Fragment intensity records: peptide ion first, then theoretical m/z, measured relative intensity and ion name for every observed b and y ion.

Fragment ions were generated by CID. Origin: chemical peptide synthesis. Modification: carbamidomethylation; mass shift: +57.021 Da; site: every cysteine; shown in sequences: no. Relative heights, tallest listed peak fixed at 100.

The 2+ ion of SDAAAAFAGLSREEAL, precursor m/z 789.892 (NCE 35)
[332.182 2] "y3" | [345.140 2] "b4" | [416.178 3] "b5" | [461.224 4] "y4" | [487.215 4] "b6"
[559.783 2] "b12++" | [582.306 1] "y11++" | [617.325 18] "y5" | [624.304 20] "b13++" | [634.283 8] "b7"
[653.344 9] "y13++" | [688.826 84] "b14++" | [704.357 18] "y6" | [705.320 21] "b8" | [724.344 100] "b15++"
[746.376 8] "y15++" | [762.342 19] "b9" | [817.441 6] "y7" | [874.463 20] "y8" | [875.426 25] "b10"
[945.500 12] "y9" | [962.458 18] "b11" | [1092.568 11] "y10" | [1118.559 29] "b12" | [1163.605 6] "y11"
[1234.643 2] "y12" | [1247.601 12] "b13" | [1376.717 11] "y14"

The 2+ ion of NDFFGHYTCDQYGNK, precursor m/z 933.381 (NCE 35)
[318.177 7] "y3" | [377.146 18] "b3" | [481.241 12] "y4" | [524.214 3] "b4" | [574.737 3] "y9++"
[581.235 3] "b5" | [609.299 22] "y5" | [629.235 1] "b10++" | [643.267 16] "y10++" | [671.778 13] "y11++"
[693.264 2] "b11++" | [718.294 32] "b6" | [724.326 9] "y6" | [745.312 27] "y12++" | [774.796 2] "b12++"
[803.307 3] "b13++" | [818.846 100] "y13++" | [860.328 7] "b14++" | [876.360 15] "y14++" | [881.358 37] "b7"
[884.357 21] "y7" | [982.405 12] "b8" | [985.404 47] "y8" | [1142.436 10] "b9" | [1148.468 65] "y9"
[1257.463 43] "b10" | [1285.527 28] "y10" | [1342.548 50] "y11" | [1385.521 20] "b11" | [1489.616 17] "y12"
[1548.585 17] "b12" | [1605.606 8] "b13" | [1719.649 7] "b14"

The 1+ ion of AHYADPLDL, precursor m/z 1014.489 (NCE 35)
[372.167 15] "b3" | [443.204 10] "b4" | [457.266 15] "y4" | [558.231 97] "b5" | [572.293 8] "y5"
[643.330 2] "y6" | [655.283 4] "b6" | [768.367 31] "b7" | [806.393 25] "y7" | [883.394 100] "b8"
[943.452 5] "y8"

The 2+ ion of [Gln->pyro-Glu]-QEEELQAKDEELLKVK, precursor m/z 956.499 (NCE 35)
[370.124 13] "b3" | [374.276 14] "y3" | [470.225 5] "b8++" | [487.360 10] "y4" | [499.167 51] "b4"
[551.329 3] "y9++" | [586.848 4] "y10++" | [592.259 3] "b10++" | [600.444 20] "y5" | [612.251 26] "b5"
[650.877 8] "y11++" | [656.781 12] "b11++" | [707.419 36] "y12++" | [713.323 4] "b12++" | [729.487 18] "y6"
[740.310 10] "b6" | [769.865 3] "b13++" | [771.940 19] "y13++" | [811.347 44] "b7" | [833.912 8] "b14++"
[836.462 23] "y14++" | [858.529 46] "y7" | [883.446 100] "b15++" | [900.983 12] "y15++" | [939.442 56] "b8"
[973.556 44] "y8" | [1054.469 50] "b9" | [1101.651 44] "y9" | [1172.688 67] "y10" | [1183.511 16] "b10"
[1300.747 16] "y11" | [1312.554 26] "b11" | [1413.831 5] "y12" | [1425.638 13] "b12" | [1538.722 26] "b13"
[1542.874 1] "y13" | [1666.817 13] "b14" | [1765.885 3] "b15"

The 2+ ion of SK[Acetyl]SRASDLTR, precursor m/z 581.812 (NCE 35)
[175.119 4] "y1" | [258.145 3] "b2" | [276.167 2] "y2" | [345.177 3] "b3" | [389.251 30] "y3"
[409.728 1] "y7++" | [444.233 2] "b8++" | [453.244 4] "y8++" | [494.757 2] "b9++" | [501.278 2] "b4"
[504.278 2] "y4" | [538.296 2] "y9++" | [572.315 100] "b5" | [591.310 2] "y5" | [659.347 1] "b6"
[662.347 5] "y6" | [774.374 41] "b7" | [818.448 1] "y7" | [887.458 5] "b8" | [905.480 2] "y8"
[988.506 6] "b9"

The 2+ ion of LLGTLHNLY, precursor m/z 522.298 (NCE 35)
[182.081 16] "y1" | [227.175 26] "b2" | [284.197 3] "b3" | [295.165 3] "y2" | [375.219 2] "b7++"
[385.245 3] "b4" | [409.208 10] "y3" | [431.761 26] "b8++" | [465.756 7] "y8++" | [498.329 2] "b5"
[546.267 6] "y4" | [635.388 4] "b6" | [659.351 8] "y5" | [749.430 9] "b7" | [760.399 5] "y6"
[817.420 100] "y7" | [862.515 34] "b8" | [930.504 5] "y8"

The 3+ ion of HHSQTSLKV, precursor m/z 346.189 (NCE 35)
[181.582 6] "b3++" | [246.181 18] "y2" | [274.176 6] "y5++" | [275.125 18] "b2" | [296.135 12] "b5++"
[338.205 100] "y6++" | [339.651 65] "b6++" | [446.297 18] "y4" | [460.241 18] "b8++" | [490.216 6] "b4"
[547.345 18] "y5"

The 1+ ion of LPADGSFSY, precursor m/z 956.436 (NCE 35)
[282.181 1] "b3" | [397.208 34] "b4" | [416.182 5] "y3" | [454.230 12] "b5" | [503.214 2] "y4"
[541.262 20] "b6" | [560.235 3] "y5" | [675.262 22] "y6" | [688.330 50] "b7" | [746.299 17] "y7"
[775.362 50] "b8" | [843.352 100] "y8"

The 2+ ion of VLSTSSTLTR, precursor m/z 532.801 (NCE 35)
[175.119 3] "y1" | [213.160 29] "b2" | [276.167 8] "y2" | [289.169 1] "y5++" | [300.192 6] "b3"
[383.209 9] "y7++" | [389.251 6] "y3" | [401.239 4] "b4" | [426.725 6] "y8++" | [483.267 20] "y9++"
[488.271 9] "b5" | [490.298 11] "y4" | [575.304 3] "b6" | [577.330 16] "y5" | [664.362 18] "y6"
[676.351 4] "b7" | [765.410 12] "y7" | [789.435 3] "b8" | [852.442 100] "y8" | [890.483 2] "b9"
[965.526 2] "y9"

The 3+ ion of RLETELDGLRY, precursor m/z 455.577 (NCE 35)
[135.600 6] "b2++" | [182.081 37] "y1" | [200.121 3] "b3++" | [226.137 2] "y3++" | [250.645 2] "b4++"
[254.648 3] "y4++" | [270.192 5] "b2" | [312.161 17] "y5++" | [315.166 12] "b5++" | [338.182 17] "y2"
[368.703 29] "y6++" | [371.708 45] "b6++" | [399.235 7] "b3" | [429.222 37] "b7++" | [433.224 6] "y7++"
[451.266 5] "y3" | [483.748 2] "y8++" | [500.283 6] "b4" | [508.288 38] "y4" | [514.275 7] "b9++"
[548.269 2] "y9++" | [592.325 100] "b10++" | [604.812 13] "y10++" | [623.315 45] "y5" | [629.325 60] "b5"
[736.399 5] "y6" | [742.409 10] "b6"

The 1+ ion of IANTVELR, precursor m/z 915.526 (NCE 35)
[288.203 100] "y2" | [299.171 4] "b3" | [400.219 21] "b4" | [417.246 7] "y3" | [499.287 22] "b5"
[516.314 23] "y4" | [617.362 29] "y5" | [628.330 26] "b6" | [731.405 22] "y6" | [741.414 9] "b7"
[802.442 17] "y7"